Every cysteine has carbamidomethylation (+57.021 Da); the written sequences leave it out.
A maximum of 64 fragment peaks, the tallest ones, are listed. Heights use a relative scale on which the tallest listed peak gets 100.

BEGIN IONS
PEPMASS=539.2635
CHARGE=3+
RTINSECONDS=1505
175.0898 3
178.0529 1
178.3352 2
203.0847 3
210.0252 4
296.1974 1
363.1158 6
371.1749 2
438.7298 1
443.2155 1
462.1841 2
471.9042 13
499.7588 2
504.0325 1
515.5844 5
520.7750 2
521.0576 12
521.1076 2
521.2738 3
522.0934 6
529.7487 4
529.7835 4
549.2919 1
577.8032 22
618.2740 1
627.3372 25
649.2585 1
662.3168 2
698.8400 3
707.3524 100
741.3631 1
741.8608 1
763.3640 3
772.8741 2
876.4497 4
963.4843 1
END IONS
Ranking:
* AMCVGVINHDMIQK, firm, 99%
PTMs: only the fixed ones
Elemental formula: C67H114N20O20S3
Calculated monoisotopic mass: 1614.7680 Da
Matched intensity: 76%
Backbone bonds with an ion: 7 of 13
Measured neutral mass: 1614.769 Da
Residues whose order the peaks leave open: N8-K14
Explained peaks:
443.2155 y7^2+
499.7588 y8^2+
549.2919 y9^2+
577.8032 y10^2+
627.3372 y11^2+
707.3524 y12^2+
471.9042 y12^3+
772.8741 y13^2+
515.5844 y13^3+
203.0847 b2
363.1158 b3
462.1841 b4
618.2740 b6
698.8400 y12-NH3^2+
175.0898 a2

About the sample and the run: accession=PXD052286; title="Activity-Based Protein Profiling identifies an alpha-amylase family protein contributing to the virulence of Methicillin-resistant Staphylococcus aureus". This sample is of Staphylococcus aureus origin. Experimental condition: strain: USA300 JE2; material: cells; medium: tryptic soy agar with 100 mM MgCl2; time: 24 h growth; extract: streptavidin enrichment of probe-labelled proteins. Proteolytic enzyme: trypsin. Run on LTQ Orbitrap, fragmented with CID.